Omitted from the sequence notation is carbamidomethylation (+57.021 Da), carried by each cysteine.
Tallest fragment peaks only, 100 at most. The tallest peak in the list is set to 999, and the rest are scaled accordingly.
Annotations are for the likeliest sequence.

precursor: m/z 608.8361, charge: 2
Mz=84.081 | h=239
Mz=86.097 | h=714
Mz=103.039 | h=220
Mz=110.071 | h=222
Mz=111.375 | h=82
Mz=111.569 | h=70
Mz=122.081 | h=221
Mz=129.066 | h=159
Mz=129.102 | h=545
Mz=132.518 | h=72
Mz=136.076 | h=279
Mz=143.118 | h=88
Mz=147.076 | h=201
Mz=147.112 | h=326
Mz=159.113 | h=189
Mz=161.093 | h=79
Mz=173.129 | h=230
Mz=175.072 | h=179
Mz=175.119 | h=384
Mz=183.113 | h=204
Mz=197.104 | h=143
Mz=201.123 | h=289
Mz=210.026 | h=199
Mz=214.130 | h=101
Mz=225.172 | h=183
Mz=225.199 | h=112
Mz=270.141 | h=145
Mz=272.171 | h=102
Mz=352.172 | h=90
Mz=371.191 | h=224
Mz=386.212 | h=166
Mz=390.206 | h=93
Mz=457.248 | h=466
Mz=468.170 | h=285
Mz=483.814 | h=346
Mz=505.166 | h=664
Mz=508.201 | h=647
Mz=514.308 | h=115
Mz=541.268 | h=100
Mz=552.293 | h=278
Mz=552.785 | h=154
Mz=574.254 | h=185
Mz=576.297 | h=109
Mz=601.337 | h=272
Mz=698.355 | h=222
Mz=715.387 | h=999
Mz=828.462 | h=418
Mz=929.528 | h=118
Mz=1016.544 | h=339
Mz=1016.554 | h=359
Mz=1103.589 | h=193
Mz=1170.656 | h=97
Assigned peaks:
| m/z | ion |
|---|---|
| 175.12 | y1 +R |
| 272.17 | y2 +P |
| 386.21 | y3 +N |
| 514.31 | y4 +K |
| 601.34 | y5 +S |
| 715.39 | y6 +N |
| 828.46 | y7 +L |
| 929.53 | y8 +T |
| 1016.54 | y9 +S |
| 1103.59 | y10 +S |
| 552.29 | y10++ |
| 201.12 | b2 +IS |
| 698.36 | y6-NH3 |
| 183.11 | b2-H2O |
| 270.14 | b3-H2O |
| 371.19 | b4-H2O |
| 173.13 | a2 |
| 147.08 | internal-SS-CO |
| 175.07 | internal-SS |
| 84.08 | K-NH3 immonium |
| 86.10 | L/I immonium |
Peptide call: ISSTLNSKNPR, high, 99%
Mods: none; Error: +0.4 ppm; Share of listed intensity explained: 47%; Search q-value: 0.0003; Source protein: Deadenylation-dependent mRNA-decapping factor PAT1 (PAT1, P25644); Position in protein: 395-405; Protein's organism: Saccharomyces cerevisiae; Measured neutral mass: 1215.658 Da

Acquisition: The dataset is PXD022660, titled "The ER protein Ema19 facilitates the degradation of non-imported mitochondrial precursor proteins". Organisms in this study: Chlamydomonas reinhardtii and Saccharomyces cerevisiae. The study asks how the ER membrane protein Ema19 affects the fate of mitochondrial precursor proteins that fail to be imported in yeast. The proteins underwent trypsin digestion. Instrument = Q Exactive HF. Multiply charged fragments may be listed at their singly charged m/z, since the data were charge-deconvoluted.